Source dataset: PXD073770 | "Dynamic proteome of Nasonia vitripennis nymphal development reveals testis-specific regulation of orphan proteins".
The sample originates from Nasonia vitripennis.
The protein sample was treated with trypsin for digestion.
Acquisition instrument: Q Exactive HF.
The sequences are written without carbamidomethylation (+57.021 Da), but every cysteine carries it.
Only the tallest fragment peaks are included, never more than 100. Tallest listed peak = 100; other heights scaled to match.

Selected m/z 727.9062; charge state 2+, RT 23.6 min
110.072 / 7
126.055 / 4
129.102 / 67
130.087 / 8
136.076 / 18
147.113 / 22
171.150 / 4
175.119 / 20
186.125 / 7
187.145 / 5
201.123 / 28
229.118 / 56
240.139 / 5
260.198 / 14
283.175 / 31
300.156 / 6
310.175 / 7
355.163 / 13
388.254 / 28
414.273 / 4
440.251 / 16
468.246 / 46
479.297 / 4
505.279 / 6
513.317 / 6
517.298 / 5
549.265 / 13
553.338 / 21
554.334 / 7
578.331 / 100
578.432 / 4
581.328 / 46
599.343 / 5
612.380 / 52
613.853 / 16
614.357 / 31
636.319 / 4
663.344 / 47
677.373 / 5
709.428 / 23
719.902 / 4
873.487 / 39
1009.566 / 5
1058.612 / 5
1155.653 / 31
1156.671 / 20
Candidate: DLAPGKPVKCEIK
Est. probability: 99%
Alternative assignments: none close
PTMs: only the fixed ones | Molecular formula: C64H111N17O19S | Monoisotopic mass: 1453.7963 Da | Error: +1.1 ppm | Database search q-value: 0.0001 | Source protein: Aconitate hydratase, mitochondrial (A0A7M7IW42) | Location: 737-749 | Species: Nasonia vitripennis | Measured neutral mass: 1453.798 Da
Annotated peaks:
y10++ 578.33
y1-H2O 129.10
b2 229.12
y7 873.49
y10 1155.65
PGK internal 283.18
a2 201.12
y1 147.11
y11++ 613.85
y2 260.20
y4 549.27
y1-NH3 130.09
b3 300.16
y5 677.37
y9 1058.61
PGKPV internal 479.30